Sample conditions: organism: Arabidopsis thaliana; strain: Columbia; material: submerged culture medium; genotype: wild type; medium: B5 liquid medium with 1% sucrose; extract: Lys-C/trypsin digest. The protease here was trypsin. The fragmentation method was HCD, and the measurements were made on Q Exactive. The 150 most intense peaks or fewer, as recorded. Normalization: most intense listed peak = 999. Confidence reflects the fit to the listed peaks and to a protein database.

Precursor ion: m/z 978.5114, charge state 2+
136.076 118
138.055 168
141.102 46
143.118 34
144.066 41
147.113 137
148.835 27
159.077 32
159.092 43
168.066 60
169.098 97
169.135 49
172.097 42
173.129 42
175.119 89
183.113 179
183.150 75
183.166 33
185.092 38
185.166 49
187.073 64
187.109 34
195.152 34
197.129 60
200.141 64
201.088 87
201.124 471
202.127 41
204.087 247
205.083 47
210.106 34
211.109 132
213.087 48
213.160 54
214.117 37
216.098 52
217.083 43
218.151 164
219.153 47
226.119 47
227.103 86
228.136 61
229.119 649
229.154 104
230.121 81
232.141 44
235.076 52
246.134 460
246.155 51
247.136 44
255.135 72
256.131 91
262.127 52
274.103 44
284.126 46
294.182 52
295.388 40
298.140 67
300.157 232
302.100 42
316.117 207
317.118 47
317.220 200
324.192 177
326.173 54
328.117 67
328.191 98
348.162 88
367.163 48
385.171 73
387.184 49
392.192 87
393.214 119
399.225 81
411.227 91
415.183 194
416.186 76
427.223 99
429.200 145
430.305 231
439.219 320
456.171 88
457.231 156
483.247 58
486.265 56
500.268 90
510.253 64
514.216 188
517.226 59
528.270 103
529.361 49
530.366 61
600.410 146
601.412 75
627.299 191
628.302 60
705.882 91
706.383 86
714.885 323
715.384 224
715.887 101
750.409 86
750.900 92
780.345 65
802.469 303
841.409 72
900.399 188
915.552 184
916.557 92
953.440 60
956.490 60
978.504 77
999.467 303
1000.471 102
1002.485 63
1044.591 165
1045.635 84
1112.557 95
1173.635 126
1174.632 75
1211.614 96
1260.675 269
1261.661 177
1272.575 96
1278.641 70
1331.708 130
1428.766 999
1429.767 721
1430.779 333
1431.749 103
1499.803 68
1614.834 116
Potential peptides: {"EVLDAPASEEISDAVIVAK": 0.99}
Modifications: none
Calculated monoisotopic mass: 1955.0099 Da
Matched intensity: 58%
Bonds covered: 15 of 18
Observed mass: 1955.008 Da
Fragment ions: y1 (147.113), y2 (218.151), y3 (317.220), y4 (430.305), y6 (600.410), y8 (802.469), y9 (915.552), y10 (1044.591), y11 (1173.635), y12 (1260.675), y13 (1331.708), y14 (1428.766), y14^2 (714.885), y15 (1499.803), y15^2 (750.409), y16 (1614.834), b2 (229.119), b4 (457.231), b5 (528.270), y2-H2O (200.141), y14-H2O^2 (705.882), b2-H2O (211.109), b3-H2O (324.192), b4-H2O (439.219), b5-H2O (510.253), a2 (201.124), int(AP-CO) (141.102), int(AS) (159.077), int(AP) (169.098), int(VL-CO) (185.166), int(DA) (187.073), int(VL) (213.160), int(SE) (217.083), int(PAS) (256.131), int(SDA) (274.103), int(DAP) (284.126), int(LDA) (300.157), int(PASE) (385.171), int(VLDA) (399.225), int(PASEE) (514.216), int(PASEEI) (627.299), a2 M+1 (202.127), y2 M+1 (219.153), b2 M+1 (230.121), y6 M+1 (601.412), int(PASEEI) M+1 (628.302), y14-H2O^2 M+1 (706.383), y14^2 M+1 (715.384), y14^2 M+2 (715.887), y9 M+1 (916.557), y11 M+1 (1174.632), y14 M+1 (1429.767), y14 M+2 (1430.779)